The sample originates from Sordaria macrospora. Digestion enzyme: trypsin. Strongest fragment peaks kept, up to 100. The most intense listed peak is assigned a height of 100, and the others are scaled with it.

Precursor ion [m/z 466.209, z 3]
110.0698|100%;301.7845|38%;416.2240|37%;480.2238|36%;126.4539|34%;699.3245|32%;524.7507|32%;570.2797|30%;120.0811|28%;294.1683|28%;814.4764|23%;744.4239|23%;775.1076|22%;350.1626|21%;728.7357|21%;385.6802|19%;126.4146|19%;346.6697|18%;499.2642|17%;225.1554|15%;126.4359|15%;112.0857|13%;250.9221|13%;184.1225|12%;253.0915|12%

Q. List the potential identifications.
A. RHFEEAM[Oxidation]SM[Oxidation]AR, probability 0.99

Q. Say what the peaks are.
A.
imm H	110.0698
imm R-NH3	112.0857
imm F	120.0811
b2	294.1683
b5++	350.1626
b6++	385.6802
y4-CH4SO	416.2240
y4	480.2238
b4	570.2797
b5	699.3245

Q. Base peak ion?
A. The ion observed at m/z 110.0698 is imm H. It represents the immonium ion of histidine.

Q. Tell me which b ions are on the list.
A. b2, b4, b5 and b6.

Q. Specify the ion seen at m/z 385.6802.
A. m/z 385.6802 = b6++; the first 6 residues (RHFEEA), charge 2+.